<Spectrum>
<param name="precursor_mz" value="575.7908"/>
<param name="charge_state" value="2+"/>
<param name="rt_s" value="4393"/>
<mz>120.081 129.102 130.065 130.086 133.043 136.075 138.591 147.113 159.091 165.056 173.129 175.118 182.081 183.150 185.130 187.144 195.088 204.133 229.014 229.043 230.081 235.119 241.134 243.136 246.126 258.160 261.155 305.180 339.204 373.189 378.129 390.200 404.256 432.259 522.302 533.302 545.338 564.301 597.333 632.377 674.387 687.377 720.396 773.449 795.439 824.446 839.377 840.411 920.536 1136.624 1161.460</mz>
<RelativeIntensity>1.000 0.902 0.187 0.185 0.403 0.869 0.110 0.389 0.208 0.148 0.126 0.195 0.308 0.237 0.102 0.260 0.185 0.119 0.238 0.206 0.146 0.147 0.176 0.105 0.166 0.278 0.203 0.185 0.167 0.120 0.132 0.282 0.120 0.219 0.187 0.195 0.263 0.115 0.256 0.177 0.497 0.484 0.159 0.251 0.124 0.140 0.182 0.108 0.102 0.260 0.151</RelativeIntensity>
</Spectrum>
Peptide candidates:
  DDFVELGVTR (very strong, 99%)
Modified residues: none | Theoretical neutral mass: 1149.5666 Da | Precursor error: +0.4 ppm | Cleavages seen: 6 of 9 | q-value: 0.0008 | Taxon: Homo sapiens | Neutral mass: 1149.567 Da | Order not shown by the fragments: G7-T9
Ion assignments: immonium F (120.081) | y1 (175.118) | y2-18 (258.160) | b3 (378.129) | y4 (432.259) | y5 (545.338) | y6 (674.387) | y7 (773.449) | y8 (920.536)
Further peaks fit a co-eluting peptide: LTTFQALQHPWVTGK, 3+, precursor 576.31. Ions: y1 (147.113) | y2 (204.133) | y3 (305.180) | y6 (687.377) | y7 (824.446) | y10 (1136.624)

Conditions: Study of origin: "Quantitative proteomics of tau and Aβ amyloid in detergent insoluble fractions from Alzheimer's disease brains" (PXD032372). Origin (species): Homo sapiens. Proteolysis: trypsin. Run on Orbitrap Eclipse, fragmented with HCD.